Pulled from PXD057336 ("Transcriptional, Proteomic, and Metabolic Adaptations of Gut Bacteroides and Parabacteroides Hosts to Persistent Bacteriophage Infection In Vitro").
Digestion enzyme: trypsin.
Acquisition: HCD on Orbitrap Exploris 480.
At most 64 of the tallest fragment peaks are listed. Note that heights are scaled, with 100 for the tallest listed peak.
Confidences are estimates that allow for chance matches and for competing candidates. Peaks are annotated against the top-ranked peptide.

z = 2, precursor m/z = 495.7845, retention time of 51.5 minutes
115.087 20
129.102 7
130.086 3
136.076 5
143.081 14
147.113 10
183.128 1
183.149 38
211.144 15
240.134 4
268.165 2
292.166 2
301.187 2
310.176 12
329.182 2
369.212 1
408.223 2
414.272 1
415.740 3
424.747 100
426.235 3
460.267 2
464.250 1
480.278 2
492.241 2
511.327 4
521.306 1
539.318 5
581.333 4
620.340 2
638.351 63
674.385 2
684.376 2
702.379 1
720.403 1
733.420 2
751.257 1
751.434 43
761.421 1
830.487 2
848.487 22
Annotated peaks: [(147.11, "y1"), (310.18, "y2"), (480.28, "y4"), (581.33, "y5"), (638.35, "y6"), (751.43, "y7"), (848.49, "y8"), (424.75, "y8++"), (460.27, "y9++"), (143.08, "b2"), (240.13, "b3"), (129.10, "y1-H2O"), (130.09, "y1-NH3"), (292.17, "y2-H2O"), (620.34, "y6-H2O"), (733.42, "y7-H2O"), (415.74, "y8-H2O++"), (115.09, "a2"), (183.15, "int PL-CO"), (211.14, "int PL"), (268.17, "int PLG"), (329.18, "int LGTG"), (369.21, "int PLGT"), (426.24, "int PLGTG"), (539.32, "int PLGTGI"), (136.08, "Y immonium")]
Top candidate: AAPLGTGIYK
Estimated confidence: very strong
Modified residues: none | Mass error: -0.1 ppm | Share of listed intensity explained: 94% | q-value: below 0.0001 | Observed mass: 989.554 Da